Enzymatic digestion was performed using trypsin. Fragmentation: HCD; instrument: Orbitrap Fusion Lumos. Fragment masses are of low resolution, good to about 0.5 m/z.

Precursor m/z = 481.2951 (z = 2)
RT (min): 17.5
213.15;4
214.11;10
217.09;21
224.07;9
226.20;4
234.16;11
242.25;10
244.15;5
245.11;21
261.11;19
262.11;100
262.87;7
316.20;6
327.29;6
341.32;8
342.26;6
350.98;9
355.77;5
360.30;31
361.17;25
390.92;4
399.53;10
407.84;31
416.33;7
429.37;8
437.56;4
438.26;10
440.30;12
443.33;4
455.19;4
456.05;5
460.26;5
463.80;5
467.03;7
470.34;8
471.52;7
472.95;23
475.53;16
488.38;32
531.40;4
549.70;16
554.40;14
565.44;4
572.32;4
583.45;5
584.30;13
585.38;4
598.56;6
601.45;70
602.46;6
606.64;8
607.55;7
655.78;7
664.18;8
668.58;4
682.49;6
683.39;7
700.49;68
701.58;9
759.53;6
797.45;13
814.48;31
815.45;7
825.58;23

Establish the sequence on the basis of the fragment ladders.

The neutral mass calculated from the precursor m/z 481.2951 and charge 2+ is 960.576 Da.

The y series goes from the C-terminus, and its starting value is water plus a proton (19.018):
y2 261.11: +242.09 = perhaps E + L/I, or K/Q + N (order unknown)
y3 360.30: +99.19 = V
y4 488.38: +128.08 = K/Q
y5 601.45: +113.07 = L/I
y6 700.49: +99.04 = V
y7 814.48: +113.99 = N
Difference between MH+ and the last y ion: 147.10 = F

Start at 1.007 (a proton) and follow the b series from the N-terminus:
b2 262.11: +261.10 = perhaps C(+57.02) + T, or F + N, or M(+15.99) + N (order unknown)
b3 361.17: +99.06 = V

Partial sequence: FNVL(K/Q)V<gap 242.09>. L is written for L/I.

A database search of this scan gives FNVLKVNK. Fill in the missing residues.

NK weighs 242.138, for the gap of 242.09.
Calculated mass 960.576 Da; observed 960.576 Da.

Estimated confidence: firm, 99%
Peak assignments:
a2: 234.16
b2-NH3: 245.11
y2: 261.11
b2: 262.11
y6²⁺: 350.98
y3: 360.30
b3: 361.17
y7²⁺: 407.84
y4-H2O: 470.34
y4: 488.38
b5-H2O or y5-NH3: 584.30
y5: 601.45
y6-H2O: 682.49
y6: 700.49
y6 isotope: 701.58
b7-H2O or y7-NH3: 797.45
y7: 814.48